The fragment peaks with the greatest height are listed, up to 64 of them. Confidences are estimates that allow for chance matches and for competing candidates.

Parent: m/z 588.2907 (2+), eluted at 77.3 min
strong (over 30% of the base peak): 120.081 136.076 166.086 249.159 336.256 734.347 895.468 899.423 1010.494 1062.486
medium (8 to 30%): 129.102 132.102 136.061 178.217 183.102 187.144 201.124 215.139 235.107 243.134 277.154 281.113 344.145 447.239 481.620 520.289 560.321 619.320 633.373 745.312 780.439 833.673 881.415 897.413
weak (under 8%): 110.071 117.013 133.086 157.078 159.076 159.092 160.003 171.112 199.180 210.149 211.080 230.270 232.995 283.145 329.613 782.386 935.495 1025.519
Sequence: LYSRIFDDF (confidence 99%)
Modifications: none; Formula: C56H78N12O16; Calculated monoisotopic mass: 1174.5659 Da; Precursor mass error: +0.8 ppm; Intensity explained: 58%; Taxon: Homo sapiens; Neutral mass: 1174.567 Da; Residues whose order the peaks leave open: S3-R4
Ions assigned: 166.086 y1, 281.113 y2, 899.423 y7, 1062.486 y8, 277.154 b2, 520.289 b4, 633.373 b5, 780.439 b6, 895.468 b7, 1010.494 b8, 881.415 y7-H2O, 249.159 a2, 120.081 F immonium, 136.076 Y immonium

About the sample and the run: The sample was prepared from Homo sapiens. Sample conditions: extract: HLA-I bound peptides (immunoprecipitation). There was no protease digestion in this experiment. Run on Orbitrap Fusion Lumos, fragmented with HCD.